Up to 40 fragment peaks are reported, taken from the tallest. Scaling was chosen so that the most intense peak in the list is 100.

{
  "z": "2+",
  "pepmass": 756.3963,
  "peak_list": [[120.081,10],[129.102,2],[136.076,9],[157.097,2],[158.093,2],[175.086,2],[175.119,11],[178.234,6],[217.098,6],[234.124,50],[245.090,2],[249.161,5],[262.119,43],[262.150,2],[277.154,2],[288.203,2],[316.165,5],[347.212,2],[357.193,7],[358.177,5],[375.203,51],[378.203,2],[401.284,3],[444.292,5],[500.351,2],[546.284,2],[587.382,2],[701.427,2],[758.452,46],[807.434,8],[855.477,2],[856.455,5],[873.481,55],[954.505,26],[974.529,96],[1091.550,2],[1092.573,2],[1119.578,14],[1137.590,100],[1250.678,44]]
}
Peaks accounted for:
| m/z | ion |
|---|---|
| 120.081 | immonium F |
| 136.076 | immonium Y |
| 158.093 | y1-NH3+ |
| 175.119 | y1+ |
| 234.124 | a2+ |
| 245.090 | b2-NH3+ |
| 249.161 | int. LY-CO |
| 262.119 | b2+ |
| 277.154 | int. LY |
| 288.203 | y2+ |
| 347.212 | a3+ |
| 357.193 | b3-H2O+ |
| 358.177 | b3-NH3+ |
| 375.203 | b3+ |
| 378.203 | int. LYT |
| 401.284 | y3+ |
| 500.351 | y4+ |
| 587.382 | y5+ |
| 701.427 | y6+ |
| 758.452 | y7+ |
| 855.477 | y8-H2O+ |
| 856.455 | y8-NH3+ |
| 873.481 | y8+ |
| 974.529 | y9+ |
| 1119.578 | y10-H2O+ |
| 1137.590 | y10+ |
| 1250.678 | y11+ |
Putative peptide: NFLYTN[Deamidated]GNSVIIR
Match confidence: 0.99
Chemical formula: C68H106N18O21 | Calculated monoisotopic mass: 1510.7780 Da | Cleavages seen: 11 of 12 | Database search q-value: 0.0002 | Observed mass: 1510.778 Da | Stretches of unproven order: N1-F2

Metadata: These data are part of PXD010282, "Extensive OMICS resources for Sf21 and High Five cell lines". Organisms in this study: Spodoptera frugiperda and Trichoplusia ni. Recorded for this sample: strain: High Five; material: cells; extract: tryptic peptides, high pH reversed-phase prefractionated; method: MaxQuant Andromeda peak list, HCD FTMS. The proteins were cleaved with trypsin. The software merged each recognised isotope cluster into one peak at charge 1.